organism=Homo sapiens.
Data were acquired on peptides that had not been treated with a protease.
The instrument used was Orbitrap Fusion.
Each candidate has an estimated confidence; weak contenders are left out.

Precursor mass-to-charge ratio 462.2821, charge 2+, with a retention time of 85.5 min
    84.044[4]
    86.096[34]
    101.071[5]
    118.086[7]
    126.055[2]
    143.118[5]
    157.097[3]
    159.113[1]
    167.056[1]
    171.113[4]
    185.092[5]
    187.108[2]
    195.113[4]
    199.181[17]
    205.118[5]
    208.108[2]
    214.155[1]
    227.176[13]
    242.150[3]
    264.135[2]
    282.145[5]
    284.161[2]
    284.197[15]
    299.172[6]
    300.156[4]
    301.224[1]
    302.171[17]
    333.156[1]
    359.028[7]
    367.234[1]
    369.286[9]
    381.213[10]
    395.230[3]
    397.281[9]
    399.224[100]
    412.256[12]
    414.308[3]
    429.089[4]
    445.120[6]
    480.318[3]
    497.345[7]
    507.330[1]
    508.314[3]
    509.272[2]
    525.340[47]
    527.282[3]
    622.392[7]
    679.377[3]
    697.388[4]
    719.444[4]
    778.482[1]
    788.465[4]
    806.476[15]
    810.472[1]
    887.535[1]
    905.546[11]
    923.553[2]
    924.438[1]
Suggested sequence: ILGIQPPSV
Match confidence: 0.99
Other contenders: none in contention
Formula: C43H74N10O12
Theoretical neutral mass: 922.5488 Da
Error: +1.0 ppm
Share of listed intensity explained: 89%
Protein: SR-related and CTD-associated factor 8 (SCAF8, Q9UPN6)
Organism: Homo sapiens
Order not shown by the fragments: none
Interpreted peaks:
84.044  imm Q-17
86.096  imm L/I
101.071  imm Q
118.086  y1
143.118  int. LG-28
157.097  int. PS-28
171.113  int. LG
185.092  int. PS
187.108  y2-18
195.113  int. PP
199.181  a2
205.118  y2
214.155  int. IQ-28
227.176  b2
242.150  int. IQ
264.135  int. PPS-18
282.145  int. PPS
284.161  y3-18
284.197  b3
299.172  int. GIQ
302.171  y3
369.286  a4
381.213  y4-18
397.281  b4
399.224  y4
412.256  int. LGIQ
497.345  a5
507.330  b5-18
508.314  b5-17
509.272  y5-18
525.340  b5
527.282  y5
622.392  b6
679.377  y7-18
697.388  y7
719.444  b7
778.482  a8
788.465  b8-18
806.476  b8
810.472  y8
923.553  p